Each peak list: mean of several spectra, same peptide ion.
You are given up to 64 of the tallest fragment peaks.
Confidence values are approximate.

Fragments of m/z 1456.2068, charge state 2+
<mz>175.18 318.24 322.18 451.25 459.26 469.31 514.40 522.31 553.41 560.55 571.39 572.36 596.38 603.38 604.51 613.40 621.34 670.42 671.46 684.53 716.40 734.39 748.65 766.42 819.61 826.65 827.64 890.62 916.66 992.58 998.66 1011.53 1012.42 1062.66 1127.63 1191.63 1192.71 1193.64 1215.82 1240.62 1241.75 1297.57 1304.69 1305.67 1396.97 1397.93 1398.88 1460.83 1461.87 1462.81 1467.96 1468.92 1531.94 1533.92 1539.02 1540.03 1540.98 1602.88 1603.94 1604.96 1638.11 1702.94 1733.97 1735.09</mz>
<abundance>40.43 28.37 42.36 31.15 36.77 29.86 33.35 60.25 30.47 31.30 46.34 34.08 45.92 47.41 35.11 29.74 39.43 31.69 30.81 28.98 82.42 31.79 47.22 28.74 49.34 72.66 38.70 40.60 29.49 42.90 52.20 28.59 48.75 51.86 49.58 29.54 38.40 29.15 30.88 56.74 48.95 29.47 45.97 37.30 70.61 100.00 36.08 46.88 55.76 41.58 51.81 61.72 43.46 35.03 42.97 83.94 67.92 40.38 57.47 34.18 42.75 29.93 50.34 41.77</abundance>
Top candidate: SDDMATLFESLVAAGVLEGDAALLAEM[+15.9949]R
Certainty: almost certain
Mods: oxidation on M27
Elemental formula: C124H203N31O45S2
Bond coverage: 14 of 27
Residues whose order the peaks leave open: S1-D3, M4-T6, F8-V12, G15-V16, G19-D20, A22-L24, M27-R28
Interpreted peaks: 175.18 -> y1 or a2, 318.24 -> b3, 322.18 -> y2, 451.25 -> y3, 522.31 -> y4, 603.38 -> b6-H2O, 621.34 -> b6, 716.40 -> b7-H2O, 734.39 -> b7, 766.42 -> y15^2+, 819.61 -> y7, 890.62 -> y8, 992.58 -> b9-H2O, 1062.66 -> y10, 1191.63 -> y11, 1192.71 -> b11-H2O, 1193.64 -> b11-H2O 13C, 1297.57 -> y25^2+, 1304.69 -> y12, 1305.67 -> y12 13C, 1460.83 -> y14, 1531.94 -> y15, 1602.88 -> y16, 1702.94 -> b17-H2O

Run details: Source species: Zea mays. Fragmentation technique: HCD. Fragments were measured at unit resolution, so match them within 0.5 m/z.